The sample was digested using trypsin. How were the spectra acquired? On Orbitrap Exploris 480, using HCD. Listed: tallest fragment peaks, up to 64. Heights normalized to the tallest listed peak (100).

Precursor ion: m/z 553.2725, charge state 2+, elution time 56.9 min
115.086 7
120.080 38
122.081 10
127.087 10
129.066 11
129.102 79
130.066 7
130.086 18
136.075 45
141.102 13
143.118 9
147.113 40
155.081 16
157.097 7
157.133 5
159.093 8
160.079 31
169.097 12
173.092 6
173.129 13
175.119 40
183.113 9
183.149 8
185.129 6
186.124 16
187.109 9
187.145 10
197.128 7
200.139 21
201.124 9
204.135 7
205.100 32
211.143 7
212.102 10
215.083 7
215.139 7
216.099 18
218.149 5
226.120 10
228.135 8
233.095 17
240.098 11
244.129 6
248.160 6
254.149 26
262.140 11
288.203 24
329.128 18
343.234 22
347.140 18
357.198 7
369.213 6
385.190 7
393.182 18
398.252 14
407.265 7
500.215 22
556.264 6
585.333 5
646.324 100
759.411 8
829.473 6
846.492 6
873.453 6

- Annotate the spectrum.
  147.113 y1 +K | 262.140 y2 +D | 393.182 y3 +M | 646.324 y6 +PGV | 759.411 y7 +I | 873.453 y8 +N | 233.095 b2 +MT | 347.140 b3 +N | 129.102 y1-H2O | 130.086 y1-NH3 | 244.129 y2-H2O | 215.083 b2-H2O | 329.128 b3-H2O | 205.100 a2 | 254.149 int PGV | 385.190 int PGVM

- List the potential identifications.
  1. MTNIPGVMDK: 0.99

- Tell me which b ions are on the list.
  b2 and b3.

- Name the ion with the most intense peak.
  What appears at m/z 646.324 is y6, namely the last 6 residues (PGVMDK), charge 1+.